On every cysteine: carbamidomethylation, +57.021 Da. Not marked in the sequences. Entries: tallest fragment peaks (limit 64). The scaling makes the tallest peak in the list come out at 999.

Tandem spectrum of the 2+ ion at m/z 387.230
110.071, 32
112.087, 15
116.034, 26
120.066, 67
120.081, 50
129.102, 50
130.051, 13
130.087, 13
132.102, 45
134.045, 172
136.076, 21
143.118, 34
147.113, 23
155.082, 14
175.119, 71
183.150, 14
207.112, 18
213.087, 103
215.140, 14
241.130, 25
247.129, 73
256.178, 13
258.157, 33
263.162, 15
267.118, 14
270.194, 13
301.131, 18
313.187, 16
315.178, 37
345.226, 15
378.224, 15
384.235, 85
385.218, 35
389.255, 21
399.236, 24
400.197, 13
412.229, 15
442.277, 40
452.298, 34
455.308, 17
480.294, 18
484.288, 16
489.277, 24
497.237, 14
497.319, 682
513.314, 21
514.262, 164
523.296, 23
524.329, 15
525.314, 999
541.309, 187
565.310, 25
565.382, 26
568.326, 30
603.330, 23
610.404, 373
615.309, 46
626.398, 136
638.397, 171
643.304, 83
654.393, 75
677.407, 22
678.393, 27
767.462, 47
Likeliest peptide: RVEVGLT (prob. 60%)
Annotation: 120.07 y1 | 256.18 b2 | 385.22 b3 | 484.29 b4 | 541.31 b5 | 654.39 b6 | 215.14 y2-H2O | 523.30 b5-H2O | 513.31 a5 | 626.40 a6 | 378.22 p-H2O++ | 112.09 imm(R-NH3)

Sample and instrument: Enzymatic digestion was performed using trypsin. The instrument used was Orbitrap Exploris 480.